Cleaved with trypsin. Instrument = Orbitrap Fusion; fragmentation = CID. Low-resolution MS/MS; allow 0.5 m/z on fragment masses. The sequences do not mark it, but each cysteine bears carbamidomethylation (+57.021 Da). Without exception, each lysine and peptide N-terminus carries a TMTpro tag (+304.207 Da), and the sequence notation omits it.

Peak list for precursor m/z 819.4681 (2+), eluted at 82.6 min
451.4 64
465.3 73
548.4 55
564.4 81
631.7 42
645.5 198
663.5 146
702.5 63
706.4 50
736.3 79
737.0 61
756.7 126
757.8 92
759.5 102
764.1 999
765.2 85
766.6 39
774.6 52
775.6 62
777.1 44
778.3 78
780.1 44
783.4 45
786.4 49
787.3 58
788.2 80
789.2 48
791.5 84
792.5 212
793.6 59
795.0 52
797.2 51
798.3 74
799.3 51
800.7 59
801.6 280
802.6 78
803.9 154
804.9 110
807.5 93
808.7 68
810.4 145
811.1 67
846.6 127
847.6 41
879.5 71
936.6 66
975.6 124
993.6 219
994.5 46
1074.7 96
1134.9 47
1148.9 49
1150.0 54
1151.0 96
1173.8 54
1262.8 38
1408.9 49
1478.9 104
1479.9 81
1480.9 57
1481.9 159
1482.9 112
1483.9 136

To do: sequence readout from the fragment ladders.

Since the precursor at m/z 819.4681 has charge 2+, its neutral mass is 1636.922 Da.

Start at 19.018 (water plus a proton) and follow the y series from the C-terminus:
y1 451.4: +432.4 = K(+304.21)
y2 548.4: +97.0 = P
y3 645.5: +97.1 = P
y4 702.5: +57.0 = G
y5 759.5: +57.0 = G
y6 846.6: +87.1 = S
y7 975.6: +129.0 = E
y8 1074.7: +99.1 = V
y9 1173.8: +99.1 = V
Between the last y ion and the whole peptide (MH+): 464.1 = C(+57.02) with the terminal +304.21

Reading from the N-terminal end, the b series starts at a proton (1.007):
b1 465.3: +464.3 = C(+57.02) with the terminal +304.21
b2 564.4: +99.1 = V
b3 663.5: +99.1 = V
b4 792.5: +129.0 = E
b5 879.5: +87.0 = S
b6 936.6: +57.1 = G
b7 993.6: +57.0 = G
MH+ minus water minus the last b ion: 626.3 = an unresolved gap

The matched peptide is CVVESGGPPK, calculated mass 1636.910 Da.

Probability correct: 99%
Marked peaks: 451.4 y(1), 465.3 b(1), 548.4 y(2), 564.4 b(2), 645.5 y(3), 663.5 b(3), 702.5 y(4), 759.5 y(5), 792.5 b(4), 793.6 b(4) isotope, 810.4 prec-H2O 2+, 846.6 y(6), 847.6 y(6) isotope, 879.5 b(5), 936.6 b(6), 975.6 y(7), 993.6 b(7), 994.5 b(7) isotope, 1074.7 y(8), 1173.8 y(9)